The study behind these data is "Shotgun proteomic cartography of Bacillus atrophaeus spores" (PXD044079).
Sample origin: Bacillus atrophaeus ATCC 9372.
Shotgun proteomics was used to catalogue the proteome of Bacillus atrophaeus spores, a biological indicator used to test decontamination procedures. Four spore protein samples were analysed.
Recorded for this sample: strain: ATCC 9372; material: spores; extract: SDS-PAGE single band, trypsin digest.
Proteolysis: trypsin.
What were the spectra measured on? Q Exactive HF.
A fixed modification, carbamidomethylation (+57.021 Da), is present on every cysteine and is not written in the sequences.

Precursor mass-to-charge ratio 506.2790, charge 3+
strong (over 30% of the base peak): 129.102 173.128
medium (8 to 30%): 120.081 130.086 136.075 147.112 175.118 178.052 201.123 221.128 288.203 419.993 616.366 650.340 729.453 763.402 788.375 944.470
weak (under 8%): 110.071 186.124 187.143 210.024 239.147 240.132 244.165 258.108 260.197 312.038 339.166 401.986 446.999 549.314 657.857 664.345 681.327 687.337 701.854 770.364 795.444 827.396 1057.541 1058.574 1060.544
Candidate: SLQKDDTIEQVLK
Confidence in the match: near certain, 99%
Monoisotopic mass: 1515.8144 Da
Precursor mass error: +0.5 ppm
Share of listed intensity explained: 57%
Organism: Bacillus atrophaeus
Measured neutral mass: 1515.815 Da
Order not shown by the fragments: S1-L2, Q3-K4, Q10-V11
Annotation:
ion	m/z
y1+	147.112
y2+	260.197
y4++	244.165
y5+	616.366
y6+	729.453
y9+	1060.544
b2+	201.123
b6+	687.337
b7+	788.375
y1-H2O+	129.102
y1-NH3+	130.086
y11-NH3++	650.340
b7-H2O+	770.364
a2+	173.128
int(EQ)	258.108